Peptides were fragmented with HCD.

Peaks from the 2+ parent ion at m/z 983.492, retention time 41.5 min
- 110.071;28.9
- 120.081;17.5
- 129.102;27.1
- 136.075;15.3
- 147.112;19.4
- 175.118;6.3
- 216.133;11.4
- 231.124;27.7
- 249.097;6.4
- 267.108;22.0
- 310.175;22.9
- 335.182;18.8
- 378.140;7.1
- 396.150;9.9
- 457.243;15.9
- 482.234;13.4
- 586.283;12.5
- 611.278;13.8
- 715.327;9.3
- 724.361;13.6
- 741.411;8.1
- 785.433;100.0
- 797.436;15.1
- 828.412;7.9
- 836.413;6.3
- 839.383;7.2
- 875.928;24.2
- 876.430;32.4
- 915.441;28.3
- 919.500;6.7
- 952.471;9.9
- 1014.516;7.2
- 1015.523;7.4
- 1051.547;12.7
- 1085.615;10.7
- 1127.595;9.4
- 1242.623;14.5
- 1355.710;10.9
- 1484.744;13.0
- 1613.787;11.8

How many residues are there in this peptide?
16 residues in total.

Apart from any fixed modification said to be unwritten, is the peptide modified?
None to report.

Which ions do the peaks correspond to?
[(147.112, "y1 +K"), (310.175, "y2 +Y"), (457.243, "y3 +F"), (586.283, "y4 +E"), (715.327, "y5 +E"), (828.412, "y6 +L"), (915.441, "y7 +S"), (1014.516, "y8 +V"), (1127.595, "y9 +L"), (1242.623, "y10 +D"), (1355.710, "y11 +I"), (1484.744, "y12 +E"), (1613.787, "y13 +E"), (875.928, "y14++ +H"), (216.133, "b2 +SK"), (482.234, "b4 +HE"), (611.278, "b5 +E"), (724.361, "b6 +I"), (839.383, "b7 +D"), (952.471, "b8 +L"), (1051.547, "b9 +V"), (129.102, "y1-H2O"), (335.182, "b3-H2O"), (249.097, "internal HE-H2O"), (267.108, "internal HE"), (378.140, "internal HEE-H2O"), (396.150, "internal HEE"), (110.071, "Imm-H"), (120.081, "Imm-F"), (136.075, "Imm-Y"), (876.430, "y14++ M+1"), (1015.523, "y8 M+1")]

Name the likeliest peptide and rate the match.
SKHEEIDLVSLEEFYK
Conf.: 99%

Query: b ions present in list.
b2, b4, b5, b6, b7, b8 and b9.